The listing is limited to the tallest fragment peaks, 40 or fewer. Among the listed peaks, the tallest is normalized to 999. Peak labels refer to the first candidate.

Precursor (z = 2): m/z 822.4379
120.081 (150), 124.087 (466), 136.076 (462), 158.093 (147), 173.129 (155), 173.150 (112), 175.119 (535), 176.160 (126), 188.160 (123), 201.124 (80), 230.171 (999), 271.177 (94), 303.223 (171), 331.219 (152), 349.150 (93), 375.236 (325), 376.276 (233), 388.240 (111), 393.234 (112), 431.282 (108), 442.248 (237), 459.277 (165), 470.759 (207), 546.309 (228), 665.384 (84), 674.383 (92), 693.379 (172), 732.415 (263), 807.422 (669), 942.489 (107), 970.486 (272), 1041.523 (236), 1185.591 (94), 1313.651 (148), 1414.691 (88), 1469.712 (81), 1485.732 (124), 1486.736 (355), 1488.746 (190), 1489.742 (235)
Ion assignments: 175.119: y1 +R | 375.236: y3 +SI | 674.383: y6 +AVE | 1185.591: y10 | 1313.651: y12 +GA | 331.219: b1 +(+229.16)-T | 388.240: b2 +G | 459.277: b3 +A | 546.309: b4 +S | 693.379: b5 +F | 807.422: b6 +N | 970.486: b7 +Y | 1041.523: b8 +A | 158.093: y1-17 | 271.177: y2-17 | 303.223: a1 | 431.282: a3 | 665.384: a5 | 942.489: a7 | 173.129: internal SI-28 | 201.124: internal SI | 349.150: internal SFN | 120.081: imm F | 136.076: imm Y | 230.171: cleaved tag
Plausible peptides:
  (+229.16)-TGASFNYAVESIR [0.99]
Modifications: a TMT 6/10/11-plex tag on the N-terminus | Theoretical neutral mass: 1642.8518 Da | Precursor error: +5.8 ppm | Explained intensity: 66% | Source protein: Ribosome-releasing factor 2, mitochondrial (Gfm2, Q8R2Q4) | Taxon: Mus musculus | Precursor neutral mass: 1642.861 Da | Order taken from the database: V9-E10, S11-I12

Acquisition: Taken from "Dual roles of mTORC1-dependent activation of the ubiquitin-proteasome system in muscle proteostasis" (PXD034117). Taxon: Mus musculus. The proteins had been digested by trypsin. Acquisition was done on Q Exactive HF.